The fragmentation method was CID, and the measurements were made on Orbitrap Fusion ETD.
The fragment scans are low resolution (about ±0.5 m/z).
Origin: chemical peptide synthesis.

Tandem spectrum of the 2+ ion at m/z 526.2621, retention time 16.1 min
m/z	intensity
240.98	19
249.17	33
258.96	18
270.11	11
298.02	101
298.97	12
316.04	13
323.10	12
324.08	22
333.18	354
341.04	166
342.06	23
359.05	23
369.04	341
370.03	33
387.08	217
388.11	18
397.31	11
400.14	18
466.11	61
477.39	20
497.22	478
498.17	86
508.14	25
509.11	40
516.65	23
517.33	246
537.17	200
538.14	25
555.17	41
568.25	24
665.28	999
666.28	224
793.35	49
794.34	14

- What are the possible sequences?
  #1 EEGAPAPPGAR (confidence 99%)

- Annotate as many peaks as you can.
  y(4) = 400.14, y(5) +P = 497.22, y(5) 2+ = 249.17, y(6) +A = 568.25, y(7) +P = 665.28, y(7) 2+ = 333.18, y(9) +GA = 793.35, b(3) +EEG = 316.04, b(4) +A = 387.08, b(6) +PA = 555.17, b(2)-H2O = 240.98, b(3)-H2O = 298.02, b(4)-H2O = 369.04, b(5)-H2O = 466.11, b(6)-H2O = 537.17, a(4) = 359.05, prec-H2O 2+ = 517.33, b(4) M+1 = 388.11, y(5) M+1 = 498.17, b(6)-H2O M+1 = 538.14, y(7) M+1 = 666.28, y(9) M+1 = 794.34